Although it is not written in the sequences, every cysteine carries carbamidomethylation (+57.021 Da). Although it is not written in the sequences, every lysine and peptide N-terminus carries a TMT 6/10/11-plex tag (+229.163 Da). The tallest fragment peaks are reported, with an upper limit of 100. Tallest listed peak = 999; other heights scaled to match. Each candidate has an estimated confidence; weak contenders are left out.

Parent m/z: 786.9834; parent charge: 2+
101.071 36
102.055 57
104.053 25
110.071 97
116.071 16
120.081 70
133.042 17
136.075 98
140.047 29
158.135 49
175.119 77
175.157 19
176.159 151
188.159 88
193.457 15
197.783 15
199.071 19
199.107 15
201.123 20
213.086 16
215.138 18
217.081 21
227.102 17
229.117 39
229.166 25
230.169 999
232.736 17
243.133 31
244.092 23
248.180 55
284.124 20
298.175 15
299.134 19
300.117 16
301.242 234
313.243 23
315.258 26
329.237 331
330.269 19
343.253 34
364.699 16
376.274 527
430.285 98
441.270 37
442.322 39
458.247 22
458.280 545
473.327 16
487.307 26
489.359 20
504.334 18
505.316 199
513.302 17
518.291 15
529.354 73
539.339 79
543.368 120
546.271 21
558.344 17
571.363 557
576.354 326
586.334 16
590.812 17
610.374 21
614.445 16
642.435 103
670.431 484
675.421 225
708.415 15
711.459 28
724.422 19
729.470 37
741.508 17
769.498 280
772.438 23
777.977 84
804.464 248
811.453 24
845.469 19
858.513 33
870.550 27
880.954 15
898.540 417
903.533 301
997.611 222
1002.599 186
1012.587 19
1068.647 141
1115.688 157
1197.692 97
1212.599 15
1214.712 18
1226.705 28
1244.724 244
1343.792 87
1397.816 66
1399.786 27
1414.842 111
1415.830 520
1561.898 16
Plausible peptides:
- VELVVEVAEK, probability 0.99
Mods: only the fixed ones
Error: -1.1 ppm
Share of listed intensity explained: 74%
Cleavages seen: 9 of 9
Protein: Peptidyl-prolyl cis-trans isomerase D (NEMVEDRAFT_v1g103092, A7S3C4)
Position in protein: 216-225
Observed mass: 1571.952 Da
Residues whose order the peaks leave open: none
Marked peaks:
- imm. E, 102.055
- VE-CO internal, 201.123
- EL-CO internal, 215.138
- VE internal, 229.117
- intact tag, 230.169
- EL internal, 243.133
- a(1), 301.242
- b(1), 329.237
- y(1), 376.274
- a(2), 430.285
- ELVV internal, 441.270
- b(2), 458.280
- y(2)-H2O, 487.307
- y(2), 505.316
- a(3), 543.368
- y(8)++, 558.344
- b(3), 571.363
- y(3), 576.354
- a(4), 642.435
- b(4), 670.431
- y(4), 675.421
- a(5), 741.508
- b(5), 769.498
- parent-H2O++, 777.977
- y(5), 804.464
- a(6), 870.550
- b(6), 898.540
- y(6), 903.533
- b(7), 997.611
- y(7), 1002.599
- b(8), 1068.647
- y(8), 1115.688
- b(9), 1197.692
- y(9)-H2O, 1226.705
- y(9), 1244.724

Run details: The sample under study is from Nematostella vectensis. Sample details: material: decellularized mesoglea (extracellular matrix). Protease for the digest: trypsin. The measurements were made on Q Exactive.